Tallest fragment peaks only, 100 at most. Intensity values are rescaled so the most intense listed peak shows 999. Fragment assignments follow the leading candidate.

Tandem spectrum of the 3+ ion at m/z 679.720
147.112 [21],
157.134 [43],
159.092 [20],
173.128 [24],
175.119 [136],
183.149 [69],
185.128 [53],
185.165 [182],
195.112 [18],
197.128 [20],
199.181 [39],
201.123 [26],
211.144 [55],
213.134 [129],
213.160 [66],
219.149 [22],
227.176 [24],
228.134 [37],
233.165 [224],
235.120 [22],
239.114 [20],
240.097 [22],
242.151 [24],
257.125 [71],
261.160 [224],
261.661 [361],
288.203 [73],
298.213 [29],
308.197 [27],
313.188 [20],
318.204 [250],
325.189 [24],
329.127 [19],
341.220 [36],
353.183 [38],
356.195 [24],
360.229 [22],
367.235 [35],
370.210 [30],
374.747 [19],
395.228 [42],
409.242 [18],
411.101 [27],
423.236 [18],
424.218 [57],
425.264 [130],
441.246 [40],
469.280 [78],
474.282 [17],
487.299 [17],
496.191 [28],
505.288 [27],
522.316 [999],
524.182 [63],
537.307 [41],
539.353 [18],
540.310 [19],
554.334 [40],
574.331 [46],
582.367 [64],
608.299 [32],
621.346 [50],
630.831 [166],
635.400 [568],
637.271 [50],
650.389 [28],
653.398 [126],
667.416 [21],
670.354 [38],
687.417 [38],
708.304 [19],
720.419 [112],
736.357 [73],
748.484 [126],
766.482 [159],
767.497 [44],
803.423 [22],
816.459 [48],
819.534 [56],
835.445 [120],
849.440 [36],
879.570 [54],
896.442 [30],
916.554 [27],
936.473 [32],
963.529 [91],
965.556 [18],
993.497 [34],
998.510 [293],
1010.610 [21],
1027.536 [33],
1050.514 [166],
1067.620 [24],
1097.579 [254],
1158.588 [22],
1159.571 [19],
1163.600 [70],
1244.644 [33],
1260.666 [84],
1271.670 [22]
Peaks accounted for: 175.12 -> y1 +R; 288.20 -> y2 +L; 425.26 -> y3 +H; 213.13 -> y3²⁺; 522.32 -> y4 +P; 261.66 -> y4²⁺; 635.40 -> y5 +L; 318.20 -> y5²⁺; 748.48 -> y6 +I; 374.75 -> y6²⁺; 1027.54 -> y9 +GC(+47.98)A; 1158.59 -> y10 +M; 1271.67 -> y11 +L; 213.16 -> b2 +IV; 341.22 -> b3 +Q; 469.28 -> b4 +Q; 582.37 -> b5 +I; 653.40 -> b6 +A; 766.48 -> b7 +I; 879.57 -> b8 +L; 1010.61 -> b9 +M; 1067.62 -> b10 +G; 505.29 -> y4-NH3; 185.17 -> a2; 157.13 -> int. IA-CO; 183.15 -> int. LP-CO; 185.13 -> int. IA; 199.18 -> int. IL-CO; 211.14 -> int. LP; 227.18 -> int. IL; 228.13 -> int. VQ; 235.12 -> int. PH; 242.15 -> int. QI; 257.13 -> int. QQ; 298.21 -> int. IAI; 313.19 -> int. QIA; 356.20 -> int. VQQ; 370.21 -> int. QQI; 411.10 -> int. MGC(+47.98)A; 441.25 -> int. QQIA
Best match: IVQQIAILMGC(+47.98)AILPHLR [fairly confident]
Modified residues: trioxidation on C11 | Chemical formula: C90H157N25O24S2 | Theoretical neutral mass: 2036.1275 Da | Explained intensity: 56% | Bond coverage: 15 of 17 | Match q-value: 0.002 | Source protein: Splicing factor 3B subunit 1 (SF3B1, O75533) | Protein positions: 667-684 | Species: Homo sapiens | Residues whose order the peaks leave open: I1-V2, C11-A12

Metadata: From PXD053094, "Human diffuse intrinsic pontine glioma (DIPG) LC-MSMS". Taxonomy: Homo sapiens. Sample details: material: anti-Flag immunoprecipitate from whole-cell lysate; extract: Flag affinity pull-down, SDS-PAGE gel bands. The proteins had been digested by trypsin. The peptide ions were fragmented by HCD; the mass spectrometer was Q Exactive HF.